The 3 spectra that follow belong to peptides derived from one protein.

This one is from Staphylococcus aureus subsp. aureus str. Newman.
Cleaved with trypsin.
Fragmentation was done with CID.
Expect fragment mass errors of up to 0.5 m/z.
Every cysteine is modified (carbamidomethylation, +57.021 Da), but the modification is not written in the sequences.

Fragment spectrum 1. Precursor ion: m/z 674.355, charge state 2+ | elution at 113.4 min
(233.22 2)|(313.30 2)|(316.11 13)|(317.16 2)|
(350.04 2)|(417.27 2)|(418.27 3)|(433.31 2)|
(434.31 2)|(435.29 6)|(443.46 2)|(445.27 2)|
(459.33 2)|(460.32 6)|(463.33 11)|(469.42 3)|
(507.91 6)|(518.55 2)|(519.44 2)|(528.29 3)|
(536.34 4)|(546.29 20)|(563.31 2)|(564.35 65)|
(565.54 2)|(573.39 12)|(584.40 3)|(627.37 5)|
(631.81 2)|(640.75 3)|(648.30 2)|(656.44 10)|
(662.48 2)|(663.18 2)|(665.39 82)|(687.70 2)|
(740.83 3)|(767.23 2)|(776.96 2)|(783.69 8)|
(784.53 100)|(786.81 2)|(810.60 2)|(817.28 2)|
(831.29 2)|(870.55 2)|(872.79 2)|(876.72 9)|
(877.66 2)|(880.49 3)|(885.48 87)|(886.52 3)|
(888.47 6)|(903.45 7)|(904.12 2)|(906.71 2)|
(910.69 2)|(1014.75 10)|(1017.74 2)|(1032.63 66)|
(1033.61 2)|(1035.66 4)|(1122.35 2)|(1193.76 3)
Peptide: SDIFTPNLFSAK[+8.0142]
Certainty: near certain, 99%
Also possible: n/a
Peak annotations:
y3 313.30
b3 316.11
a4 435.29
b4-H2O 445.27
y4 460.32
b4 463.33
y9-H2O 2+ 507.91
a5 536.34
b5-H2O 546.29
b5 564.35
b5 isotope 565.54
y5 573.39
precursor-H2O 2+ 665.39
y7 784.53
y8 885.48
y8 isotope 886.52
b8 888.47
y9-H2O 1014.75
y9 1032.63
y9 isotope 1033.61
b9 1035.66
b11 1193.76

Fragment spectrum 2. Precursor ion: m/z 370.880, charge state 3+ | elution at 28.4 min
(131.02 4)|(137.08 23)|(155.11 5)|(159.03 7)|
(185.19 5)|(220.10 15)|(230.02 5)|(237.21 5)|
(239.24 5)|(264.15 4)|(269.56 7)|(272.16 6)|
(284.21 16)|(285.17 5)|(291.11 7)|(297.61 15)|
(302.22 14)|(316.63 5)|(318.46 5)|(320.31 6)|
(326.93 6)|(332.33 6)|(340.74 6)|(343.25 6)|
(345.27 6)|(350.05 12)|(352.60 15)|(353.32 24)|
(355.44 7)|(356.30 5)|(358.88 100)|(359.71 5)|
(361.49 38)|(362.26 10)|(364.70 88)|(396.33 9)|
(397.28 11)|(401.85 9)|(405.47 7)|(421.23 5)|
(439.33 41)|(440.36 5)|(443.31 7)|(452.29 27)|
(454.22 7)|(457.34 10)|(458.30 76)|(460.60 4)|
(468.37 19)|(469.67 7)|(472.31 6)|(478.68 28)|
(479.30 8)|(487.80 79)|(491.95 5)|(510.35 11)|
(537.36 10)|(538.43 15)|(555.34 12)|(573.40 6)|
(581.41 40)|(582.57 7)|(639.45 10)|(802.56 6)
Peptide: K[+8.0142]ATYTVHFK[+8.0142]
Certainty: near certain, 99%
Also possible: n/a
Peak annotations:
y1-H2O 137.08
y3 2+ 220.10
y2-H2O 284.21
y2 302.22
b7-H2O 2+ 396.33
y6 2+ 401.85
b7 2+ 405.47
y3 439.33
y3 isotope 440.36
y7 2+ 452.29
b4 472.31
b8 2+ or y8-H2O 2+ 478.68
y8 2+ 487.80
y4 538.43
b5-H2O 555.34
b5 573.40
y5 639.45
y6 802.56

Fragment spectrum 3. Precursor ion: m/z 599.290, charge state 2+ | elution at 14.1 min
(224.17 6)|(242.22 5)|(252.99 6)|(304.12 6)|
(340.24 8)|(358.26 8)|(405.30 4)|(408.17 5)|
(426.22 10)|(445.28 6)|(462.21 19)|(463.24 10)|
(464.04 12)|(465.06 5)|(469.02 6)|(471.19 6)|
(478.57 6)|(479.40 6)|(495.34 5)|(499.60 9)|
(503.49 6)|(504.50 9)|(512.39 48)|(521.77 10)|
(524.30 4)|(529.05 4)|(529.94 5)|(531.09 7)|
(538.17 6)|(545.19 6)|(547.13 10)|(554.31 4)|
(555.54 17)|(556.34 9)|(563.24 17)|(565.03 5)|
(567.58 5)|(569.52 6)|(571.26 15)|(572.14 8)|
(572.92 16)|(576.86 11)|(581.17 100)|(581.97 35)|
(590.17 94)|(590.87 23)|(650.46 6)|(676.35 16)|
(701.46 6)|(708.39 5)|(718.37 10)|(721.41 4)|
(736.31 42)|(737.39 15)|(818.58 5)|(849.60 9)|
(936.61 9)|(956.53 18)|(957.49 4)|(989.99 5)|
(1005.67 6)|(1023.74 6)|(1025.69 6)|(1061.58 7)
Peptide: SSSSLHHGYSK[+8.0142]
Certainty: near certain, 99%
Also possible: n/a
Peak annotations:
y2-H2O 224.17
y2 242.22
y3 405.30
y4 or b5 462.21
y9 2+ 512.39
a6 571.26
b6-H2O 581.17
precursor-H2O 2+ 590.17
b7-H2O or y6-H2O 718.37
y6 736.31
y6 isotope 737.39
y7 849.60
y8 936.61
b9 956.53
b9 isotope 957.49

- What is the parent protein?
  65 kDa membrane protein (NWMN_1872, A6QIG2).

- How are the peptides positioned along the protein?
  SSSSLHHGYSK (38-48), KATYTVHFK (430-438), SDIFTPNLFSAK (554-565).

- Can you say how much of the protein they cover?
  32 of the 584 residues, or 5%.